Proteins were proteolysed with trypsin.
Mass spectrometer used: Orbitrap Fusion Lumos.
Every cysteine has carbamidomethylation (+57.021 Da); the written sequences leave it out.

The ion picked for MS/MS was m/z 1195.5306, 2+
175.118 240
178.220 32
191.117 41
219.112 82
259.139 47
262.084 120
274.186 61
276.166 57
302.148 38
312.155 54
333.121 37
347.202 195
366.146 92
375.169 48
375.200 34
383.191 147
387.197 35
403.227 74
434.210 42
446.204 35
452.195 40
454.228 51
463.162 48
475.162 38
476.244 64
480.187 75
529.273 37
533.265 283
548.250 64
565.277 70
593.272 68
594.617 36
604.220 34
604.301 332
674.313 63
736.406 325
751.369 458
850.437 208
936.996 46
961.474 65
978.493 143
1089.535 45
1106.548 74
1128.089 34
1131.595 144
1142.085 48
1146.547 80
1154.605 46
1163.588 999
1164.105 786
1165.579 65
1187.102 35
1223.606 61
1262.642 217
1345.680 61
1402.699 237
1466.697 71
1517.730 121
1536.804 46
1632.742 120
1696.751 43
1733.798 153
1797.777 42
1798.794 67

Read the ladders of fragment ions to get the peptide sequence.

Precursor record: m/z 1195.5306 | charge 2+ | neutral mass 2389.047 Da.

y series from the C-terminal end, starting value H2O + H+ (19.018):
y1 175.118: +156.100 = R
y2 276.166: +101.048 = T
y3 347.202: +71.036 = A
y4 476.244: +129.042 = E
y5 533.265: +57.021 = G
y6 604.301: +71.036 = A
y7 751.369: +147.068 = F
y8 850.437: +99.068 = V
y9 978.493: +128.056 = Q
y10 1106.548: +128.055 = Q
y? 1262.642: +156.094 = possibly R, or G + V
y? 1466.697: +204.055 = possibly G + M(+15.99)
y? 1696.751: +230.054 = a gap consistent with D + D
Step from the last y ion to MH+: 693.30 = an open gap

b ions, from the N-terminus, starting at a proton (1.007):
b2 219.112: +218.105 = possibly A + F
b3 366.146: +147.034 = M(+15.99)
b4 480.187: +114.041 = N
b5 593.272: +113.085 = L/I

From b 593.272, y 1696.751 and the neutral mass: 101.04 = T

Together the steps give (218.105 Da)M[Oxidation]NLT(230.054 Da)(204.055 Da)(156.094 Da)QQVFAGEATR, with each open stretch written as its mass. Read L as L or I.

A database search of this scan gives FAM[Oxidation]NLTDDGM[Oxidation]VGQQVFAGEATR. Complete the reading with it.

- FA: calculated 218.106, observed 218.105
- DD: calculated 230.054, observed 230.054
- GM[Oxidation]: calculated 204.057, observed 204.055
- VG: calculated 156.090, observed 156.094
Its calculated mass is 2389.068 Da, and the precursor gives 2389.047.

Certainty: very high, 99%
Ions assigned: [(175.118, "y1"), (191.117, "a2"), (219.112, "b2"), (259.139, "y2-NH3"), (262.084, "internal-M[Oxidation]N"), (276.166, "y2"), (302.148, "b3-CH4SO"), (333.121, "internal-AM[Oxidation]N"), (347.202, "y3"), (366.146, "b3"), (375.169, "internal-M[Oxidation]NL"), (375.200, "internal-QVF"), (446.204, "internal-AM[Oxidation]NL"), (452.195, "a4"), (463.162, "b4-NH3"), (476.244, "y4"), (480.187, "b4"), (529.273, "b5-CH4SO"), (533.265, "y5"), (565.277, "a5"), (593.272, "b5"), (604.301, "y6"), (751.369, "y7"), (850.437, "y8"), (961.474, "y9-NH3"), (978.493, "y9"), (1089.535, "y10-NH3"), (1106.548, "y10"), (1146.547, "y11-NH3"), (1262.642, "y12"), (1345.680, "y13-CH4SO"), (1402.699, "y14-CH4SO"), (1466.697, "y14"), (1517.730, "y15-CH4SO"), (1632.742, "y16-CH4SO"), (1696.751, "y16"), (1733.798, "y17-CH4SO")]